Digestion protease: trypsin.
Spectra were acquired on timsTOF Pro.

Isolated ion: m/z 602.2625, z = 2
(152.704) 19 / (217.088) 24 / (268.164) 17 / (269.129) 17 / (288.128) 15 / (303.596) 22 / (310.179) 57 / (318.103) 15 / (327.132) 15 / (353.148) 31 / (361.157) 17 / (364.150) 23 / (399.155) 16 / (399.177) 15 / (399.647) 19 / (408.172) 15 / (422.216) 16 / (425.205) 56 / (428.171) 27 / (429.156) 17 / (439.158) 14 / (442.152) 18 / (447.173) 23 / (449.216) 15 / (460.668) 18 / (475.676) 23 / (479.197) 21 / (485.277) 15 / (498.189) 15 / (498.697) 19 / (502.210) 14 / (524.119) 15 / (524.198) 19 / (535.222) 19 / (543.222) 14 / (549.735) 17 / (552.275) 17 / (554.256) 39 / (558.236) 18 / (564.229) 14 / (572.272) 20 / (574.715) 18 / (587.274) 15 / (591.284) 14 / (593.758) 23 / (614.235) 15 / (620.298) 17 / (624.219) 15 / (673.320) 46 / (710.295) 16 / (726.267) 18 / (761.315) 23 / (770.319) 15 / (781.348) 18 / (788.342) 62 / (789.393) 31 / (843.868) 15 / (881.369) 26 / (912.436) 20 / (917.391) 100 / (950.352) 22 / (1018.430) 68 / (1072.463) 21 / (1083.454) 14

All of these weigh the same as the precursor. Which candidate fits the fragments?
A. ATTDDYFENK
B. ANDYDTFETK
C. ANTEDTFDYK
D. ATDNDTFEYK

The answer is ANTEDTFDYK, option C. Matched fragment ions of the b and y series: 0 for A, 1 for B, 7 for C and 1 for D.

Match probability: 99%
Annotation: 269.129: b3-H2O, 310.179: y2, 364.150: internal DTF, 399.155: b4-NH3, 408.172: y3-NH3, 425.205: y3, 447.173: internal TEDT, 554.256: y4-H2O, 558.236: y9-NH3++, 572.272: y4, 593.758: parent-NH3++, 614.235: b6-H2O, 673.320: y5, 761.315: b7-H2O, 788.342: y6, 917.391: y7, 1018.430: y8